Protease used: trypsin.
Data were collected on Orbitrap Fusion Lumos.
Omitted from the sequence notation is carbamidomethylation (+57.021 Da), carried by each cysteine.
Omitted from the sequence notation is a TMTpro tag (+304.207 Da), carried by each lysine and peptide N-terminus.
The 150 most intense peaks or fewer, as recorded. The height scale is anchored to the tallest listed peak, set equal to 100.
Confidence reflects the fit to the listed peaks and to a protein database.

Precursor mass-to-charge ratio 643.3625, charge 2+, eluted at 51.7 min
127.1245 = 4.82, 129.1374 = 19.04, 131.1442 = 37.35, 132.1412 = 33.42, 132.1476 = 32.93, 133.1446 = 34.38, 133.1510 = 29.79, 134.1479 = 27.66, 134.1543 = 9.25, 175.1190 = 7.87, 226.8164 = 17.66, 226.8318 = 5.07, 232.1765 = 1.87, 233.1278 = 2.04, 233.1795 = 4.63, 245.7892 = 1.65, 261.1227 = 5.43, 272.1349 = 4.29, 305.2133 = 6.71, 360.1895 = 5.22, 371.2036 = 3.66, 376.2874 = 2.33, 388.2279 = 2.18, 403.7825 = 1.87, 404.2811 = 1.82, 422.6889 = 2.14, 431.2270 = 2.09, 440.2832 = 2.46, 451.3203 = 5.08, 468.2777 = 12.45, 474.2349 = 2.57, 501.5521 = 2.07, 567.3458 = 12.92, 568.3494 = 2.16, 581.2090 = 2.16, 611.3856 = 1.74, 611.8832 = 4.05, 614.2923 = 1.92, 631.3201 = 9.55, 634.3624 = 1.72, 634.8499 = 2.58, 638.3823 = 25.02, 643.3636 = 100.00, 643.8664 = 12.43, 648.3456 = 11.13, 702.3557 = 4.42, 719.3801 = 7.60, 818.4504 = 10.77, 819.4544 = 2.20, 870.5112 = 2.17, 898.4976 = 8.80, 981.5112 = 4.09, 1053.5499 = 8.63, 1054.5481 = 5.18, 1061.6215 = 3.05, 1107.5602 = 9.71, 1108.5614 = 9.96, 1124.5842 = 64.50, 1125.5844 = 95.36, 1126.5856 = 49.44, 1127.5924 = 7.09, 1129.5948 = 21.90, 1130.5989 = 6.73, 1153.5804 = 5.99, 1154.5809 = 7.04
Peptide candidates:
  YVAPYVNR: 98%
Modifications: only the fixed ones
Theoretical neutral mass: 1284.7151 Da
Error: -3.6 ppm
Matched intensity: 57%
Bond coverage: 5 of 7
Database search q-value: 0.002
Order not fixed by the main ion series: P4-Y5, V6-N7
Fragment matches: 127.1245 = reporter; 129.1374 = reporter; 131.1442 = reporter; 132.1412 = reporter; 132.1476 = reporter; 133.1446 = reporter; 133.1510 = reporter; 134.1479 = reporter; 134.1543 = reporter; 175.1190 = y1; 272.1349 = y2-NH3; 305.2133 = whole tag; 360.1895 = int. PYV; 371.2036 = y3-NH3; 388.2279 = y3; 431.2270 = int. VAPY; 440.2832 = a1; 468.2777 = b1; 474.2349 = int. PYVN; 567.3458 = b2; 568.3494 = b2 isotope; 631.3201 = y5-NH3; 634.3624 = precursor-H2O²⁺; 634.8499 = precursor-NH3²⁺; 638.3823 = b3; 643.3636 = precursor²⁺; 643.8664 = precursor²⁺ isotope; 648.3456 = y5; 702.3557 = y6-NH3; 719.3801 = y6; 818.4504 = y7; 819.4544 = y7 isotope; 898.4976 = b5